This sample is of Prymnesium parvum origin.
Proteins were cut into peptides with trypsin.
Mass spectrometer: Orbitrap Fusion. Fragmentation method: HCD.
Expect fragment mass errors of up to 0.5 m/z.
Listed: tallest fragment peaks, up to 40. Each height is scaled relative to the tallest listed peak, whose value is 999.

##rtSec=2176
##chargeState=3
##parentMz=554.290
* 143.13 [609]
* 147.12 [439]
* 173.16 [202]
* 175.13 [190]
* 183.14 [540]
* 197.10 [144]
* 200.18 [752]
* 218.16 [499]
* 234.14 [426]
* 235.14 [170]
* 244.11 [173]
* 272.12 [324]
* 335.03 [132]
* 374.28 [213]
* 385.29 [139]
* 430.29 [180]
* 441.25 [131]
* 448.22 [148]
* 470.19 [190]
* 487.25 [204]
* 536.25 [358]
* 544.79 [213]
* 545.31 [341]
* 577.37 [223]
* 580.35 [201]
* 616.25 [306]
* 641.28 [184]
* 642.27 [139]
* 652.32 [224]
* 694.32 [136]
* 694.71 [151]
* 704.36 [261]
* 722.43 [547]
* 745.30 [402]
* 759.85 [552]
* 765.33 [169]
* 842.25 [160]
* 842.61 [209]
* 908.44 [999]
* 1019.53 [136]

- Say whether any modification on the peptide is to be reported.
  No reportable modification.

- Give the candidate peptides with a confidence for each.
  AAAARPPSPPVESPDAK
ID confidence: 99%

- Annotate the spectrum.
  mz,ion
143.13,b_2
147.12,y_1
200.18,y_2-H2O
218.16,y_2
430.29,y_4
441.25,b_5
470.19,y_9(2+)
616.25,b_13(2+)
704.36,b_8-H2O
722.43,b_8 or b_15(2+)
745.30,y_7
759.85,y_15(2+)

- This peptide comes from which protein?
  Lipoyl-binding domain-containing protein (AB1Y20_022087, A0AB34JHS5), residues 207 to 223.

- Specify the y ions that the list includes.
  y1, y2, y4, y7, y9 and y15.